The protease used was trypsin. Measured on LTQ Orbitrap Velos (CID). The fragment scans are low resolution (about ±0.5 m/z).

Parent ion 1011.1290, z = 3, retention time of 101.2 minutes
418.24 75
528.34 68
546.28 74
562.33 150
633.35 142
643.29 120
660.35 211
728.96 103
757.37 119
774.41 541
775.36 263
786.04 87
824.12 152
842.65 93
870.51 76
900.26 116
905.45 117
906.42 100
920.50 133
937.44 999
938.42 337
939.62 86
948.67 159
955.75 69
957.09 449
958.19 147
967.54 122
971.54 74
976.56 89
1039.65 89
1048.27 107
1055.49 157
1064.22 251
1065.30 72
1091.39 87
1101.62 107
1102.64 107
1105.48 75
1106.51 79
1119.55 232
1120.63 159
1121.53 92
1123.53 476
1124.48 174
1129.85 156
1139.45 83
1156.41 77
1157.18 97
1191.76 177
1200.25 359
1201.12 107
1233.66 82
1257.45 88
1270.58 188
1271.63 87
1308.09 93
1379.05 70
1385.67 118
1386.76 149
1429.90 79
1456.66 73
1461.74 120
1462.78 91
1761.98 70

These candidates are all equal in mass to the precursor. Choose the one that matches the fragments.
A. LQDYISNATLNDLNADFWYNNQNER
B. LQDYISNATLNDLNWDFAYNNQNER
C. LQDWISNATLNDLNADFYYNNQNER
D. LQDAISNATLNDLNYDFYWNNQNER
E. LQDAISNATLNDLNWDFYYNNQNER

Candidate A: LQDYISNATLNDLNADFWYNNQNER. Series b and y, matched ions: 24 for A, 21 for B, 5 for C, 9 for D and 5 for E.

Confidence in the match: high, 99%
Fragment assignments:
y3: 418.24
y4-H2O: 528.34
y4: 546.28
y8++: 562.33
b5: 633.35
y5-NH3: 643.29
y5: 660.35
y11++: 728.96
y6-NH3: 757.37
y6: 774.41
y6 isotope: 775.36
y12++: 786.04
b15++: 824.12
y13++: 842.65
y14++: 900.26
b8: 905.45
y7-NH3: 920.50
y7: 937.44
y7 isotope: 938.42
y15++: 957.09
b18++: 1048.27
y17++: 1064.22
b10-H2O: 1101.62
y8-H2O: 1105.48
y8-NH3: 1106.51
b10: 1119.55
b10 isotope: 1120.63
y8: 1123.53
y8 isotope: 1124.48
b19++: 1129.85
y19++: 1156.41
y20++: 1200.25
b11: 1233.66
y9: 1270.58
y9 isotope: 1271.63
b22++: 1308.09
y10: 1385.67
y23-H2O++: 1386.76
y11: 1456.66
b13: 1461.74
b13 isotope: 1462.78
b16: 1761.98